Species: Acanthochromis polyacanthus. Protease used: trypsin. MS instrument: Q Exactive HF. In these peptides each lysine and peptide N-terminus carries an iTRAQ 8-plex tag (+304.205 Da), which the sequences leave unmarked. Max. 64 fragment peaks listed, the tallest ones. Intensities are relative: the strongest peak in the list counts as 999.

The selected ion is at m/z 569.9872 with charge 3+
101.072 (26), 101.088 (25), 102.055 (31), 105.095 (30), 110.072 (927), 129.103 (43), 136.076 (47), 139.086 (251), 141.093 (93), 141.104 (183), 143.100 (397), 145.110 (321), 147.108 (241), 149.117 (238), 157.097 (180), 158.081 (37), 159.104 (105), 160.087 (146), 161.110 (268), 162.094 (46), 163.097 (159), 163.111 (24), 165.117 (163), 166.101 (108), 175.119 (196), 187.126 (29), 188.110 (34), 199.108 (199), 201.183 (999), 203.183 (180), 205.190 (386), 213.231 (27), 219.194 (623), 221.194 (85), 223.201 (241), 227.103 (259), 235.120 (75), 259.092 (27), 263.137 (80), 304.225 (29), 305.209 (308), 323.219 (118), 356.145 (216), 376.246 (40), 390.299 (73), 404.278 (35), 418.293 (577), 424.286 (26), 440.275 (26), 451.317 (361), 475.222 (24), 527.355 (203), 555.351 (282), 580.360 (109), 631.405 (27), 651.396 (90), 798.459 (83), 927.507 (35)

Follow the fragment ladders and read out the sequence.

With a charge of 3+, the precursor at m/z 569.9872 amounts to 1706.940 Da as a neutral molecule.

y series, C-terminal residue first, counted from water plus a proton (19.018):
y1 451.317: +432.299 = K(+304.21)
y2 580.360: +129.043 = E
y3 651.396: +71.036 = A
y4 798.459: +147.063 = F
y5 927.507: +129.048 = E
Delta (MH+ - last y): 780.44 = a stretch of undetermined residues

b series, read from the N-terminus, beginning at a proton (1.007):
b1 418.293: +417.286 = L/I with the terminal +304.21
b2 555.351: +137.058 = H

Across the two ladders, b 555.351 to the complement of y 927.507: 226.10 = a gap that could be E + P

That gives LH{226.10}EFAEK; these steps do not settle the rest. L is written for L/I.

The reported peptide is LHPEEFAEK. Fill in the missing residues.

- PE: calculated 226.095, observed 226.10
The peptide's calculated mass is 1706.945 Da.

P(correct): 99%
Identified fragments:
110.07	H immonium
418.29	b1
451.32	y1
305.21	intact tag
555.35	b2
356.15	internal-PEE
527.36	a2
580.36	y2
651.40	y3
798.46	y4
390.30	a1
927.51	y5
102.06	E immonium